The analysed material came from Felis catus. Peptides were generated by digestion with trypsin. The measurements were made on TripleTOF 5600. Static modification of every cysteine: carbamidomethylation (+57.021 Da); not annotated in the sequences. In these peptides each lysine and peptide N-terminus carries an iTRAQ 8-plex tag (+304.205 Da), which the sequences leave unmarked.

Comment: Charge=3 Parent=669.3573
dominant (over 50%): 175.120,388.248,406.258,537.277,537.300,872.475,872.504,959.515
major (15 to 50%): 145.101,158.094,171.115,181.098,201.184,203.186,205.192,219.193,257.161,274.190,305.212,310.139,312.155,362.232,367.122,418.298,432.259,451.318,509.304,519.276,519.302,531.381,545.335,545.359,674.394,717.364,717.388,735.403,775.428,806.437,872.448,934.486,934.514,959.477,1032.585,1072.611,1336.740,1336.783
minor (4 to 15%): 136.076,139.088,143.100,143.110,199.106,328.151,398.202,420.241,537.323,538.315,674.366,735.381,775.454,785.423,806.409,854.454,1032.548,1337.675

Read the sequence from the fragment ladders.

The neutral mass calculated from the precursor m/z 669.3573 and charge 3+ is 2005.050 Da.

y series, C-terminal residue first, counted from water plus a proton (19.018):
y1 175.120: +156.102 = R
y2 274.190: +99.070 = V
y4 432.259: +158.069 = a gap that fits A + S, or G + T (order open)
y5 545.335: +113.076 = L/I
y6 674.394: +129.059 = E
y7 775.428: +101.034 = T
y8 872.475: +97.047 = P
y9 959.515: +87.040 = S
y10 1072.611: +113.096 = L/I
Last y ion to MH+: 933.45 = an unresolved gap

b series, read from the N-terminus, starting from a proton (1.007):
b1 406.258: +405.251 = T with the terminal +304.21
b2 537.300: +131.042 = M
b4 735.403: +198.103 = a gap that fits P + T (order open)
b5 806.437: +71.034 = A
b6 934.486: +128.049 = Q

The steps fix TM[198.103 Da]AQLSPTEL[158.069 Da]VR, where a mass stands for residues that they leave open. Leu and Ile weigh the same, so both are written L.

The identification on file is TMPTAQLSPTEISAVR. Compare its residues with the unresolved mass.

- PT: calculated 198.100, observed 198.103
- SA: calculated 158.069, observed 158.069
Whole peptide: calculated 2005.082 Da, measured 2005.050.

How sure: good, 90%
Matched peaks: 158.094 = y1-NH3, 175.120 = y1, 181.098 = internal PT-H2O, 199.106 = internal PT, 257.161 = y2-NH3, 274.190 = y2, 305.212 = intact tag, 310.139 = internal PTE-H2O, 328.151 = internal PTE, 398.202 = internal PTAQ, 406.258 = b1, 432.259 = y4, 509.304 = a2, 537.300 = b2, 545.335 = y5, 674.394 = y6, 717.388 = b4-H2O, 735.403 = b4, 775.428 = y7, 806.437 = b5, 872.475 = y8, 934.486 = b6, 959.515 = y9, 1072.611 = y10